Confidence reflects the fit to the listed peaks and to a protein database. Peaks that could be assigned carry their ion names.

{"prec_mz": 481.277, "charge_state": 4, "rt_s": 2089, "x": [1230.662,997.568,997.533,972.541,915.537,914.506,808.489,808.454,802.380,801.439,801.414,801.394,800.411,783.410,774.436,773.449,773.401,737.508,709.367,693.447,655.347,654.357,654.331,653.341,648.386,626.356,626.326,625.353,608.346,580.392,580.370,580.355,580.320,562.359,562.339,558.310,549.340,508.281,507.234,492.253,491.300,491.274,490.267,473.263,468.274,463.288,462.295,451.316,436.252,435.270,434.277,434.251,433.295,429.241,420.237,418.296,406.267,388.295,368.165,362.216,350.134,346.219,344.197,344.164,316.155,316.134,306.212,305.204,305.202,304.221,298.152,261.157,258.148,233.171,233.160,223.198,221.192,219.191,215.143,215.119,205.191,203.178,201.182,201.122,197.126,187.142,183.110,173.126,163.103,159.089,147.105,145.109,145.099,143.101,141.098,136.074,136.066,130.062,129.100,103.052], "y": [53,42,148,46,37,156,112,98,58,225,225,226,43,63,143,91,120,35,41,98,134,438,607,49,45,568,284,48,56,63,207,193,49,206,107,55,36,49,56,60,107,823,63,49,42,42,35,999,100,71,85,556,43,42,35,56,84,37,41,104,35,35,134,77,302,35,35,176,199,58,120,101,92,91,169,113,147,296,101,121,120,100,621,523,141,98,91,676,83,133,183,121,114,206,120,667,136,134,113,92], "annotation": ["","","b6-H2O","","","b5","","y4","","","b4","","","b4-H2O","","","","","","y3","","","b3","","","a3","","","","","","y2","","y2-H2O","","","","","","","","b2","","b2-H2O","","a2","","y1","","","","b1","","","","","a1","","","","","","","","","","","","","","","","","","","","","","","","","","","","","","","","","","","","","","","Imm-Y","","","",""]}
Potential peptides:
1. [iTRAQ8plex]-EGYFITVDIEK[iTRAQ8plex] (0.99)
Chemical formula: C75[13C]14H140N18[15N]2O26
Theoretical neutral mass: 1921.0658 Da
Intensity explained: 36%
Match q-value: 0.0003
Observed mass: 1921.079 Da
Order not fixed by the main ion series: T6-V7

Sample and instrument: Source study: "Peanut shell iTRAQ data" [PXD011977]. Species of origin: Arachis hypogaea. The sample: run type: fraction series; material: shell; extract: high-pH reversed-phase peptide fraction; itraq channels: mixed treatment conditions. Digestion enzyme: trypsin. The instrument used was TripleTOF 5600.